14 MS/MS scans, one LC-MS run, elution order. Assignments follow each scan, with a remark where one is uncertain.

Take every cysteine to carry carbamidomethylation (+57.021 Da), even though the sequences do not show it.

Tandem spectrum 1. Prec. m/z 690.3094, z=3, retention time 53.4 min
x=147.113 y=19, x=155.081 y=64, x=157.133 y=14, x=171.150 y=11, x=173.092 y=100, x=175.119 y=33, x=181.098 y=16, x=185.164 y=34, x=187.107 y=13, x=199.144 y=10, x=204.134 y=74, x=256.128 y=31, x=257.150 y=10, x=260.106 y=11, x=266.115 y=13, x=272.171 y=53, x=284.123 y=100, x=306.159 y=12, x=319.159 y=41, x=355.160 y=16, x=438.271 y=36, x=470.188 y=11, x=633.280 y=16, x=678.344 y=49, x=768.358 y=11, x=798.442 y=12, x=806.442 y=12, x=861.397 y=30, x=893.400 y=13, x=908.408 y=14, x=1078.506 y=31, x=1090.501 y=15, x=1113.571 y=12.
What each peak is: 147.113 is y1 +K; 204.134 is y2 +G; 319.159 is y3 +D; 678.344 is y6 +PYV; 806.442 is y7 +K; 893.400 is y15^2+; 284.123 is b2 +[+26.0157]-EQ; 355.160 is b3 +A; 470.188 is b4 +D; 187.107 is y2-NH3; 1113.571 is y10-CH4SO; 861.397 is y15-CH4SO^2+; 266.115 is b2-H2O; 256.128 is a2; 260.106 is internal CV
Hits:
#1 [+26.0157]-EQADYCVSHM[+15.9949]KPYVDGK, 0.90
Explained intensity: 47%

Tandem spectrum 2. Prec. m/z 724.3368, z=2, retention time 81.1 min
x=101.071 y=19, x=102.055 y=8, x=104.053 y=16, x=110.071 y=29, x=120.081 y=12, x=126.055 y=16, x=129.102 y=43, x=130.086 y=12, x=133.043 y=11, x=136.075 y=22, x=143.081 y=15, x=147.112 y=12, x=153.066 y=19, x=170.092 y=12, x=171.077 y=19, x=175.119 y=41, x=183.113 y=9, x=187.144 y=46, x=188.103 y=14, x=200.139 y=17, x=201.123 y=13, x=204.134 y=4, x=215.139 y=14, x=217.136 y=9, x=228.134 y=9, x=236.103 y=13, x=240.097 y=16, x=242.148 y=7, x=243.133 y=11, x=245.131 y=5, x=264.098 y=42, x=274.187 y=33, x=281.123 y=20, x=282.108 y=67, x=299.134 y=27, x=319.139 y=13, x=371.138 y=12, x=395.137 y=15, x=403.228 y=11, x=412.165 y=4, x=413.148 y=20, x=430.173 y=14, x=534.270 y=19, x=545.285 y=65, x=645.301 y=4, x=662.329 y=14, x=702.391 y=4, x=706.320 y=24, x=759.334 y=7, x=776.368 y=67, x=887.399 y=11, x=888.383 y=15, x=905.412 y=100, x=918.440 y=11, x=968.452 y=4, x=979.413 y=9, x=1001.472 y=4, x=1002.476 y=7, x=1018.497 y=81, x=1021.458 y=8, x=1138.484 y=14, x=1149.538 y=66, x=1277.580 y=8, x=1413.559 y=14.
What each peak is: 175.119 is y1 +R; 274.187 is y2 +V; 403.228 is y3 +E; 534.270 is y4 +M; 662.329 is y5 +Q; 776.368 is y6 +N; 905.412 is y7 +E; 1018.497 is y8 +L; 1149.538 is y9 +M; 171.077 is b1 +[+42.0106]-Q; 299.134 is b2 +Q; 430.173 is b3 +M; 645.301 is y5-NH3; 887.399 is y7-H2O; 888.383 is y7-NH3; 1001.472 is y8-NH3; 281.123 is b2-H2O; 282.108 is b2-NH3; 412.165 is b3-H2O; 413.148 is b3-NH3; 143.081 is a1; 215.139 is internal LE-CO; 217.136 is internal ML-CO; 243.133 is internal LE; 245.131 is internal ML; 101.071 is imm Q; 102.055 is imm E; 104.053 is imm M
Hits:
#1 [+42.0106]-QQMLENQMEVR, 0.80

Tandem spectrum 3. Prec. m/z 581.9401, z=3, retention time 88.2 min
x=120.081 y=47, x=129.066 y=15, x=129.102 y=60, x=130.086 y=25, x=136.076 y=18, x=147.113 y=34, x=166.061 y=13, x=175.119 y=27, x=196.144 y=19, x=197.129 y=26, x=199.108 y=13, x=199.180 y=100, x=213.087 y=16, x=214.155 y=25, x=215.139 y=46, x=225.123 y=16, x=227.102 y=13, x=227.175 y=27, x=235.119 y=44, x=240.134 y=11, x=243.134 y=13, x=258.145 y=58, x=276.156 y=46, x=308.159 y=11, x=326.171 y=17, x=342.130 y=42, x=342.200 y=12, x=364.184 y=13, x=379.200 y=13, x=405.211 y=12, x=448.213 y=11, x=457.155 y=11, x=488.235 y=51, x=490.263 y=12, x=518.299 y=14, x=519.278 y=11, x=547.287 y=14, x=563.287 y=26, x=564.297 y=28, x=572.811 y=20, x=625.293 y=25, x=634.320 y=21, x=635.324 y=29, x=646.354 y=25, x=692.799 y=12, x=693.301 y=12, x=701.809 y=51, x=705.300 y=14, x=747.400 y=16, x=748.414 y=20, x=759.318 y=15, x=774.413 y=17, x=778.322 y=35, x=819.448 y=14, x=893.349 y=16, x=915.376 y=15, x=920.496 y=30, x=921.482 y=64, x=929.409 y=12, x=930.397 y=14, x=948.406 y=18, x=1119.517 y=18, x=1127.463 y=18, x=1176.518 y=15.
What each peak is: 147.113 is y1 +K; 276.156 is y2 +E; 488.235 is y4 +PD; 625.293 is y5 +H; 948.406 is y8 +SVD[+21.9819]; 1176.518 is y10 +DI; 701.809 is y12^2+ +PE; 759.318 is y13^2+ +D; 227.175 is b2 +LL; 342.200 is b3 +D; 1119.517 is b10; 129.102 is y1-H2O; 130.086 is y1-NH3; 258.145 is y2-H2O; 930.397 is y8-H2O; 692.799 is y12-H2O^2+; 693.301 is y12-NH3^2+; 199.180 is a2; 326.171 is internal LDP; 342.130 is internal DPE; 457.155 is internal DPED
Hits:
#1 LLDPEDISVDHPDEK, carrying a sodium ion in place of a proton (+21.982 Da) at an undetermined site, 0.90

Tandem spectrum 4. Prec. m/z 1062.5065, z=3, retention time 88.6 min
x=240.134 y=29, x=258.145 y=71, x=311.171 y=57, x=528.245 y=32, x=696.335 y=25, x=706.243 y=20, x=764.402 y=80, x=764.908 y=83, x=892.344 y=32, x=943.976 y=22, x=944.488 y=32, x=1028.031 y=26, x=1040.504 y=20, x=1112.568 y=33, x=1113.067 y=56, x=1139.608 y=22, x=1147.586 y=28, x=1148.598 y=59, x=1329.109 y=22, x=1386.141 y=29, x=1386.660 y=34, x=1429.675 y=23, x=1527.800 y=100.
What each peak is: 1527.800 is y12; 764.402 is y12^2+; 943.976 is y15^2+ +PFN[+0.9840]; 1028.031 is y17^2+ +PA; 1147.586 is y20^2+ +APA; 258.145 is b3 +VAS; 892.344 is b10; 240.134 is b3-H2O; 311.171 is b4-H2O; 528.245 is internal PAPFN[+0.9840]; 764.908 is y12^2+ 13C
Hits:
#1 VASASGGSCDAPAPAPFN[+0.9840]HRPGRPYCPFIK, 0.60

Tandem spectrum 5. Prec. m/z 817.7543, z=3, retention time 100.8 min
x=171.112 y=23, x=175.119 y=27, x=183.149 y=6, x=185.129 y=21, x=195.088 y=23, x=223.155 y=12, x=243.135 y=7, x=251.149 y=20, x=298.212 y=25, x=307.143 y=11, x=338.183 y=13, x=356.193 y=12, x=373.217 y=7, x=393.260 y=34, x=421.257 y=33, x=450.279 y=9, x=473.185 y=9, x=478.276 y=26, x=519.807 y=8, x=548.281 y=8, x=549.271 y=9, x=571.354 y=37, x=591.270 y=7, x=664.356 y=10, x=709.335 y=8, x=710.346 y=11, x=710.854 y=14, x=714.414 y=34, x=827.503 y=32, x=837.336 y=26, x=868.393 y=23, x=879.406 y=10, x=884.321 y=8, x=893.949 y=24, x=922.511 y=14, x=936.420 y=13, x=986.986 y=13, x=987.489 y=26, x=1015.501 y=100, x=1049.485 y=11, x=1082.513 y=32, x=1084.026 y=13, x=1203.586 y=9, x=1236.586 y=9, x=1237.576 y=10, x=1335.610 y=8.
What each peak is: 175.119 is y1 +R; 373.217 is y3 +PT; 571.354 is y5 +VV; 519.807 is y9^2+; 893.949 is y16^2+; 986.986 is y17^2+ +W; 1015.501 is y18^2+ +G; 1084.026 is y19^2+ +H; 171.112 is b2 +GL; 421.257 is b4 +LH; 478.276 is b5 +G; 664.356 is b6 +W; 356.193 is y3-NH3; 922.511 is y8-NH3; 393.260 is a4; 450.279 is a5; 195.088 is internal HG; 223.155 is internal LH-CO; 251.149 is internal LH; 987.489 is y17^2+ 13C
Hits:
#1 GLLHGWSQSSTEEVPRDVVPTR as its M+1 isotope, 0.90
Explained intensity: 56%

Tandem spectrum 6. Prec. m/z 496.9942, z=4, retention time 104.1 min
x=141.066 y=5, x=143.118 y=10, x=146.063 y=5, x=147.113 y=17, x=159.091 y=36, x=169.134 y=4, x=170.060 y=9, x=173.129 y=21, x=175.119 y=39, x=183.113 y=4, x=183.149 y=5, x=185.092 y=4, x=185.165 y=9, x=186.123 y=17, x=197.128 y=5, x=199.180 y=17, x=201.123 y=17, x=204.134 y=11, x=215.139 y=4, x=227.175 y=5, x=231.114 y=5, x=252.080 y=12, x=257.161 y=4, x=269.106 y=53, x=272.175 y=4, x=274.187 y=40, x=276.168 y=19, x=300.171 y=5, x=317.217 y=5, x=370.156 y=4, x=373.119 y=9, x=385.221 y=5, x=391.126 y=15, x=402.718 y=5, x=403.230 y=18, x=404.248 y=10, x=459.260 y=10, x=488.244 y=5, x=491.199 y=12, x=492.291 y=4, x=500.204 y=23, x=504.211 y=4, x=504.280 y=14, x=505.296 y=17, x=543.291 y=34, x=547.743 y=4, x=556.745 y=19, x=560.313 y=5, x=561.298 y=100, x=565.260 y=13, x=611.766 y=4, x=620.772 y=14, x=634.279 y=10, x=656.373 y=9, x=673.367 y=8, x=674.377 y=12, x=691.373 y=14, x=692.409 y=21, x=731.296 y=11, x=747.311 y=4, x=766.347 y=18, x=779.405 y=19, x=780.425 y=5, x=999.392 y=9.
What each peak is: 175.119 is y1 +R; 274.187 is y2 +V; 403.230 is y3 +Q[+0.9840]; 504.280 is y4 +T; 561.298 is y5 +G; 674.377 is y6 +L; 269.106 is b2 +MH; 370.156 is b3 +T; 747.311 is b6 +TFE; 999.392 is b8 +HD; 500.204 is b8^2+; 556.745 is b9^2+ +I; 620.772 is b10^2+ +Q; 257.161 is y2-NH3; 385.221 is y3-H2O; 543.291 is y5-H2O; 656.373 is y6-H2O; 491.199 is b8-H2O^2+; 547.743 is b9-H2O^2+; 611.766 is b10-H2O^2+
Hits:
#1 MHTTFEHDIQALGTQ[+0.9840]VR, 0.99
Explained intensity: 48%

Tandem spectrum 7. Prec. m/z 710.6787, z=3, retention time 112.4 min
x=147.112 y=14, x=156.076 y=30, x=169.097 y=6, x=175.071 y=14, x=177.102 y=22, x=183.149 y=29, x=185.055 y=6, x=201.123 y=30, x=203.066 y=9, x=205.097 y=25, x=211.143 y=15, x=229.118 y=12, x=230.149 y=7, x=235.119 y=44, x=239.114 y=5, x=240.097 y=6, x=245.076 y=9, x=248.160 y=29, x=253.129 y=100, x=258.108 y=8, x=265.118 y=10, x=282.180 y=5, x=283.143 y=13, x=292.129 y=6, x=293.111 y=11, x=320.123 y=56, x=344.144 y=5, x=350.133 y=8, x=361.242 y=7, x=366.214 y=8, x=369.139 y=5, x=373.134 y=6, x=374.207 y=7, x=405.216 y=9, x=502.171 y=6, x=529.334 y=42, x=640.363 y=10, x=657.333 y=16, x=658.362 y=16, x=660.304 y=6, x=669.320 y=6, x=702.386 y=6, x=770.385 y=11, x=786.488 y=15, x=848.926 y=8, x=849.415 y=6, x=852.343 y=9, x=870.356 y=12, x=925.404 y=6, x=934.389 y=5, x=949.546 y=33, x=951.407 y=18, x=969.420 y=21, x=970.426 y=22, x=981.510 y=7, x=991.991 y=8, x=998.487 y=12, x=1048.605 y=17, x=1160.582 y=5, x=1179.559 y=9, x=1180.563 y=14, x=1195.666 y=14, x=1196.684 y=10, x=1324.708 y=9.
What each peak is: 147.112 is y1 +K; 248.160 is y2 +T; 361.242 is y3 +I; 529.334 is y5 +PA; 1048.605 is y9; 1195.666 is y10 +F; 1324.708 is y11 +E; 849.415 is y14^2+ +DEQ[+0.9840]; 991.991 is y17^2+ +GDL; 205.097 is b2 +FG; 320.123 is b3 +D; 230.149 is y2-H2O; 640.363 is y6-H2O; 177.102 is a2; 292.129 is a3; 282.180 is internal PAI; 344.144 is internal DLD
Hits:
#1 FGDLDEQ[+0.9840]EFVYKEPAITK, 0.85
#2 FGDLDEQEFVYKEPAITK as its M+1 isotope, 0.10
Explained intensity: 30%

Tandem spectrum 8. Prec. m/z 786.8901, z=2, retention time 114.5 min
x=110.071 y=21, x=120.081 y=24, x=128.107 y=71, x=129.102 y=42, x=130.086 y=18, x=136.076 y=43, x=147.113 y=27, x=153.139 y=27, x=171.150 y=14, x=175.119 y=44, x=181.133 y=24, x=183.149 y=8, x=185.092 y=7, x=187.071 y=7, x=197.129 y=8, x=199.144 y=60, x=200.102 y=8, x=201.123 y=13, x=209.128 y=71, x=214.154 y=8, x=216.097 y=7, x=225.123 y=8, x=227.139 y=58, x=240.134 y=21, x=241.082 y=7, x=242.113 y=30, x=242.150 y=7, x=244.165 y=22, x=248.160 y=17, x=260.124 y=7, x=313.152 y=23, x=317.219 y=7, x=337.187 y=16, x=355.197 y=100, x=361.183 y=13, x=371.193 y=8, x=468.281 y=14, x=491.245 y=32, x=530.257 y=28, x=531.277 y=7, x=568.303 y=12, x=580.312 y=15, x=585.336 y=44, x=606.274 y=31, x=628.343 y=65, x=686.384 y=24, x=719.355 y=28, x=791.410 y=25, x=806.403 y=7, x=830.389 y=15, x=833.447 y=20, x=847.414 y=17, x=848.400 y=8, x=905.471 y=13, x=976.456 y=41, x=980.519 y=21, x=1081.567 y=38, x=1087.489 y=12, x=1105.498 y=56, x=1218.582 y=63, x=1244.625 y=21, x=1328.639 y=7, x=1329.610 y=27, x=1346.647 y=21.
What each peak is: 147.113 is y1 +K; 248.160 is y2 +T; 491.245 is y4 +NE; 606.274 is y5 +D; 719.355 is y6 +L; 847.414 is y7 +Q; 976.456 is y8 +E; 1105.498 is y9 +E; 1218.582 is y10 +L; 1346.647 is y11 +Q; 227.139 is b2 +[+42.0106]-IA; 355.197 is b3 +Q; 468.281 is b4 +L; 129.102 is y1-H2O; 130.086 is y1-NH3; 830.389 is y7-NH3; 1087.489 is y9-H2O; 1328.639 is y11-H2O; 1329.610 is y11-NH3; 209.128 is b2-H2O; 337.187 is b3-H2O; 128.107 is a1; 199.144 is a2; 200.102 is internal AQ; 214.154 is internal QL-CO; 242.150 is internal QL; 371.193 is internal QLE
Hits:
#1 [+42.0106]-IAQLEEQLDNETK, 0.75

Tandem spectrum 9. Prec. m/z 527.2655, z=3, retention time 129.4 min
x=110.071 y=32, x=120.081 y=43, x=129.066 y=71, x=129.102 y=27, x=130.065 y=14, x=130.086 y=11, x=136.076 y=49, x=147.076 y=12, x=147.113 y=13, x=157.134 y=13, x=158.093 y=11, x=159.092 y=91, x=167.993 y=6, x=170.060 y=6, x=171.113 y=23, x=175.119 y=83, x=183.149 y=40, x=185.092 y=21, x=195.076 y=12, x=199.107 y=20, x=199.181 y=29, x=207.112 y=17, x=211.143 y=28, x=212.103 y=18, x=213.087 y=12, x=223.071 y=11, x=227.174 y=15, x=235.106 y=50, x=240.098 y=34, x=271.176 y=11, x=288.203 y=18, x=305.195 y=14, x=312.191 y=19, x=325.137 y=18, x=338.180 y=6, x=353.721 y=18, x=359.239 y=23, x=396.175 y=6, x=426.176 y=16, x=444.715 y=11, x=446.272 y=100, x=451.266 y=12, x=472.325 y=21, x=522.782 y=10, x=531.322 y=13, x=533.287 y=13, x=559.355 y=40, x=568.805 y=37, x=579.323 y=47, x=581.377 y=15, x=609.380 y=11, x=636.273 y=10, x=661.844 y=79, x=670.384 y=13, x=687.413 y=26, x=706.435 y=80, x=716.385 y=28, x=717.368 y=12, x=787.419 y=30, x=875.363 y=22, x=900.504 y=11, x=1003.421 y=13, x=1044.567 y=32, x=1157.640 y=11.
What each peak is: 175.119 is y1 +R; 288.203 is y2 +I; 359.239 is y3 +A; 446.272 is y4 +S; 559.355 is y5 +L; 687.413 is y6 +Q; 533.287 is y9^2+ +NLE[+21.9819]; 568.805 is y10^2+ +A; 661.844 is y11^2+ +W; 158.093 is y1-NH3; 271.176 is y2-NH3; 670.384 is y6-NH3; 717.368 is y12-NH3^2+; 240.098 is b2-H2O; 426.176 is b3-H2O; 875.363 is b7-H2O; 1003.421 is b8-H2O; 159.092 is imm W
Hits:
#1 EQWANLEQLSAIR, carrying a sodium ion in place of a proton (+21.982 Da) at an undetermined site, 0.90

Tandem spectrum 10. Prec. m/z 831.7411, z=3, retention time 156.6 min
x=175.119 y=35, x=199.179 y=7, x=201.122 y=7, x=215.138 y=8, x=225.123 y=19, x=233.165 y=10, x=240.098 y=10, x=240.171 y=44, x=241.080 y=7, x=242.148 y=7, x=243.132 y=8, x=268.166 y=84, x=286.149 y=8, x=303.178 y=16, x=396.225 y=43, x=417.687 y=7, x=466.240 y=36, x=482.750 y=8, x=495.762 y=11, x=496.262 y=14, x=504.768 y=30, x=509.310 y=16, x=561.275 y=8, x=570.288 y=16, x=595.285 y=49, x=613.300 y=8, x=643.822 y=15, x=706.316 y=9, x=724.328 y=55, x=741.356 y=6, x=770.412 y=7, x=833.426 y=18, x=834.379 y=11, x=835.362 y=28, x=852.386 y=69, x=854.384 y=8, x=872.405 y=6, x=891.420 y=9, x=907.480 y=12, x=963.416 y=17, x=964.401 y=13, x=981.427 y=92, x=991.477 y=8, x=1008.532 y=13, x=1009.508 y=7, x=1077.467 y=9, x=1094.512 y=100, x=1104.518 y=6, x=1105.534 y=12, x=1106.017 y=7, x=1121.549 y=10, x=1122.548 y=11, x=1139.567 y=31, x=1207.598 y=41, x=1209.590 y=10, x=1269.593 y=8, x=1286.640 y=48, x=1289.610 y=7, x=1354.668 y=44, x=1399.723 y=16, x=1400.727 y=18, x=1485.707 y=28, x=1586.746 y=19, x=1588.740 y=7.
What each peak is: 175.119 is y1 +R; 303.178 is y2 +Q; 466.240 is y3 +Y; 595.285 is y4 +E; 724.328 is y5 +E; 852.386 is y6 +Q; 981.427 is y7 +E; 1094.512 is y8 +L; 1207.598 is y9 +I; 1354.668 is y10 +F; 1485.707 is y11 +M; 1586.746 is y12 +T; 268.166 is b2 +[+26.0157]-LQ; 396.225 is b3 +Q; 509.310 is b4 +L; 907.480 is b7 +FNH; 1008.532 is b8 +T; 504.768 is b8^2+; 1139.567 is b9 +M; 570.288 is b9^2+; 1286.640 is b10 +F; 643.822 is b10^2+; 1399.723 is b11 +I; 286.149 is y2-NH3; 706.316 is y5-H2O; 834.379 is y6-H2O; 835.362 is y6-NH3; 417.687 is y6-H2O^2+; 963.416 is y7-H2O; 964.401 is y7-NH3; 495.762 is b8-H2O^2+; 1121.549 is b9-H2O; 1122.548 is b9-NH3; 240.171 is a2; 215.138 is internal LE-CO; 225.123 is internal LE-H2O; 242.148 is internal QL; 243.132 is internal LE; 1400.727 is b11 13C
Hits:
#1 [+26.0157]-LQQLFNHTMFILEQEEYQR, 0.75

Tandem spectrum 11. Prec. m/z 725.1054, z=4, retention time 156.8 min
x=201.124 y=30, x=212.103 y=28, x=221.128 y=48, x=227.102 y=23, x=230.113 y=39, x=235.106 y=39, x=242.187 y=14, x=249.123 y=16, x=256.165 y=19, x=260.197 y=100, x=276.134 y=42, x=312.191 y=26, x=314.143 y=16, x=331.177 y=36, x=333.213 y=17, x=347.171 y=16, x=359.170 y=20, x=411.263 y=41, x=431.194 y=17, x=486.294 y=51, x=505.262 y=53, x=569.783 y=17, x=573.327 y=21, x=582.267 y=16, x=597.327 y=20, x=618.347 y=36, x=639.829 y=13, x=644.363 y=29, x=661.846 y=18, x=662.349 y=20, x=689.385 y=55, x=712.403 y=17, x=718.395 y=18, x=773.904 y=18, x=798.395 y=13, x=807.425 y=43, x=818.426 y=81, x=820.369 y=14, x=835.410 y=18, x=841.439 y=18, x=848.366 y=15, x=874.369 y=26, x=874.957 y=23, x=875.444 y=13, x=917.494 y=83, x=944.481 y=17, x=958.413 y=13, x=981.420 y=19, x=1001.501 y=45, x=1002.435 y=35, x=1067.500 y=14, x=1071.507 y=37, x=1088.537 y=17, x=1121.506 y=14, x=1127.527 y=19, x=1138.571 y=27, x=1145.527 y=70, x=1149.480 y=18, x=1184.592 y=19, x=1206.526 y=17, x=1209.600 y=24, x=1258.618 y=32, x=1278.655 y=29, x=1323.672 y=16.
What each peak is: 260.197 is y2 +IK; 486.294 is y4 +PE; 573.327 is y5 +S; 644.363 is y6 +A; 807.425 is y7 +Y; 944.481 is y8 +H; 1001.501 is y9 +G; 1138.571 is y10 +H; 569.783 is y10^2+; 1209.600 is y11 +A; 661.846 is y12^2+ +L; 718.395 is y13^2+ +L; 874.957 is y16^2+ +GQQ; 798.395 is y21^3+; 230.113 is b3 +AGT; 874.369 is b8; 1002.435 is b9 +Q; 1149.480 is b10 +F; 1206.526 is b11 +G; 1127.527 is b20^2+; 242.187 is y2-H2O; 773.904 is y14-NH3^2+; 212.103 is b3-H2O; 359.170 is b4-H2O; 1121.506 is a10; 347.171 is internal FQA; 662.349 is y12^2+ 13C
Hits:
#1 AGTFQAFEQFGQQLLAHGHYASPEIK + a sodium ion in place of a proton (+21.982 Da) (site open), 0.90

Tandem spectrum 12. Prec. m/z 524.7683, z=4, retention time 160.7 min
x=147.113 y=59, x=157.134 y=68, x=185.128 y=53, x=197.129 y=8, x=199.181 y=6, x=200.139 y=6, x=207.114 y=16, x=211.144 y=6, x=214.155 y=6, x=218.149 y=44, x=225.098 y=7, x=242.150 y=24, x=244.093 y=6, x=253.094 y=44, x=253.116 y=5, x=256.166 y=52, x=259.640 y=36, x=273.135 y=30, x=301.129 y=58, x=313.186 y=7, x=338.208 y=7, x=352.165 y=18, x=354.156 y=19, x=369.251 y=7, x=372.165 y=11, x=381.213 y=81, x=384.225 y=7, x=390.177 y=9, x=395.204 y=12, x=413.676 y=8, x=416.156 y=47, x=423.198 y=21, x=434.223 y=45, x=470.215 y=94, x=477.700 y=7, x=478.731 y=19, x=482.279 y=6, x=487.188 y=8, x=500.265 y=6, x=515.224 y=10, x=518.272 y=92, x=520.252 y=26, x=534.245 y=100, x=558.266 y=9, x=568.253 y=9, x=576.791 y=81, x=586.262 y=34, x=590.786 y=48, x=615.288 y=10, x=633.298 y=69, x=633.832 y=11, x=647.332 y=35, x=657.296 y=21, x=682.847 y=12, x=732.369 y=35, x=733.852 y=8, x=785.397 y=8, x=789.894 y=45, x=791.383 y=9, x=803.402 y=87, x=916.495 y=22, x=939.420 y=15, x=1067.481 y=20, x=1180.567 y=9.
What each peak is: 147.113 is y1 +K; 218.149 is y2 +A; 381.213 is y3 +Y; 518.272 is y4 +H; 259.640 is y4^2+; 633.298 is y5 +D; 732.369 is y6 +V; 803.402 is y7 +A; 916.495 is y8 +I; 185.128 is b2 +IA; 256.166 is b3 +A; 369.251 is b4 +L; 939.420 is b9; 1067.481 is b10 +Q; 1180.567 is b11 +L; 200.139 is y2-H2O; 500.265 is y4-H2O; 615.288 is y5-H2O; 785.397 is y7-H2O; 791.383 is y14-H2O^2+; 157.134 is a2; 214.155 is internal LQ-CO; 225.098 is internal DH-CO; 242.150 is internal LQ; 253.094 is internal DH; 273.135 is internal HY-CO; 301.129 is internal HY; 313.186 is internal ALQ; 372.165 is internal HYA; 384.225 is internal AALQ; 416.156 is internal DHY; 423.198 is internal AVDH; 515.224 is internal VDHY
Hits:
#1 IAALQAFADQLIAVDHYAK + a calcium ion in place of two protons (+37.947 Da) (site open), 0.90

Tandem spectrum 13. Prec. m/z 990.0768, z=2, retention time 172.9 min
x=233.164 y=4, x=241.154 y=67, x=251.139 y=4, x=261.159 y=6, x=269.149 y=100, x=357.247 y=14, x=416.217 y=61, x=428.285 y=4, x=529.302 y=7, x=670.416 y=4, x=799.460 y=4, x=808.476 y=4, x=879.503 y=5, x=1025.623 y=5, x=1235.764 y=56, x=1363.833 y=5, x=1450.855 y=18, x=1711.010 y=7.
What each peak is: 357.247 is y3 +PLK; 428.285 is y4 +A; 670.416 is y6 +LE; 799.460 is y7 +E; 1025.623 is y9 +LL; 1235.764 is y11 +PI; 1363.833 is y12 +Q; 1450.855 is y13 +S; 1711.010 is y15 +FL; 269.149 is b2 +[+26.0157]-EI; 416.217 is b3 +F; 529.302 is b4 +L; 251.139 is b2-H2O; 241.154 is a2; 233.164 is internal IF-CO; 261.159 is internal IF
Hits:
#1 [+26.0157]-EIFLSQPILLELEAPLK, 0.90
Explained intensity: 97%

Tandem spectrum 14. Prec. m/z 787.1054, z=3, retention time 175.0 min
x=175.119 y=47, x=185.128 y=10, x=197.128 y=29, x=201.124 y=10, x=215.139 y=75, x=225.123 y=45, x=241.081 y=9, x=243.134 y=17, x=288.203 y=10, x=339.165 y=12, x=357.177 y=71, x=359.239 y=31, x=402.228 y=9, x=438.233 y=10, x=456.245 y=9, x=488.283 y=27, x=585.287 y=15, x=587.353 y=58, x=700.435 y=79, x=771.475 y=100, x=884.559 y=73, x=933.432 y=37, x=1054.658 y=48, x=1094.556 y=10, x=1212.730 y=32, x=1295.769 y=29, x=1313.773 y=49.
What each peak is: 175.119 is y1 +R; 288.203 is y2 +L; 359.239 is y3 +A; 488.283 is y4 +E; 587.353 is y5 +V; 700.435 is y6 +L; 771.475 is y7 +A; 884.559 is y8 +L; 1054.658 is y10 +GI; 1212.730 is y12 +GT; 1313.773 is y13 +T; 243.134 is b2 +[+42.0106]-SL; 357.177 is b3 +N; 456.245 is b4 +V; 585.287 is b5 +E; 933.432 is b8 +SNF; 1295.769 is y13-H2O; 225.123 is b2-H2O; 339.165 is b3-H2O; 438.233 is b4-H2O; 215.139 is a2; 185.128 is internal LA
Hits:
#1 [+42.0106]-SLNVESNFITGTGILALVEALR, 0.85
Explained intensity: 93%

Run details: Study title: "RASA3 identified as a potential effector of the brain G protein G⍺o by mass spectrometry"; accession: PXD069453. The sample was obtained from Mus musculus. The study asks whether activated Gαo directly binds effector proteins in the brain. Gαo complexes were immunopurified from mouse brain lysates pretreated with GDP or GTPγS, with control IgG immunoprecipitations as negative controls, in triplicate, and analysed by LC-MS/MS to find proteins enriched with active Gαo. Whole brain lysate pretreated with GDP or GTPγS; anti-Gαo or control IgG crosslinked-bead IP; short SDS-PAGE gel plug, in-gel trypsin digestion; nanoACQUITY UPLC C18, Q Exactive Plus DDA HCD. Recorded for this sample: material: whole brain lysate immunoprecipitate; treatment: control IgG IP; extract: gel plug in-gel tryptic digest. Protein digestion was performed with trypsin. Recorded on Q Exactive Plus.